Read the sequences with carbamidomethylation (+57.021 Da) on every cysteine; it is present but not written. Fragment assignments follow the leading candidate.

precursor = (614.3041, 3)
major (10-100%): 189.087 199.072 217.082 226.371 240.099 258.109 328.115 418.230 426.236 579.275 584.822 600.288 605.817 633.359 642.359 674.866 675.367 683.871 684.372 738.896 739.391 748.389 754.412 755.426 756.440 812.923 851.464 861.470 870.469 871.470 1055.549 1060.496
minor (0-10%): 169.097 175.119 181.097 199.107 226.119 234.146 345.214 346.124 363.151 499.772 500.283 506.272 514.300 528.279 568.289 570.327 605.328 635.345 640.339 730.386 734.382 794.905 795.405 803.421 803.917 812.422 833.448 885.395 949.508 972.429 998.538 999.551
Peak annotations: y3 +PTK 345.21, y5 +PQ 570.33, y7 +PS 754.41, y8 +P 851.46, b4 426.24, y8-H2O 833.45, b9-H2O 885.40, b10-H2O 972.43
Leading candidate: LPQSSSSESSPPSPQPTK [90%]
PTMs: none
Formula: C77H125N21O31
Precursor error: +2.9 ppm
Share of listed intensity explained: 12%
Backbone bonds with an ion: 5 of 17
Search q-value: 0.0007
From protein: Serine/arginine repetitive matrix protein 2 (SRRM2, Q9UQ35)
Protein positions: 412-429
Observed mass: 1839.890 Da
Stretches of unproven order: L1-S4, S5-S10, P12-S13, P14-Q15, P16-K18

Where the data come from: The sample comes from Homo sapiens. The study tests whether a molecular glue-based PROTAC (CV2a), linking a 14-3-3/ERα stabilizer to a VHL ligand, stabilizes the 14-3-3/ERα complex in cells. MCF7 cells were treated with vehicle (DMSO) or 10 µM CV2a for 6 or 24 h, and endogenous 14-3-3 was immunoprecipitated and its interactors were profiled by label-free LC-MS/MS. Pan-14-3-3 antibody immunoprecipitation from 1 mg lysate on protein A/G magnetic beads, on-bead trypsin digestion, C18 desalting; nanoLC C18 50 cm, 68 min gradient, Orbitrap Exploris 480, DDA HCD positive mode. Conditions of this sample: strain: MCF7; material: cells; extract: pan-14-3-3 immunoprecipitation. Proteins were proteolysed with trypsin. The instrument was Orbitrap Exploris 480, and the fragmentation method was HCD.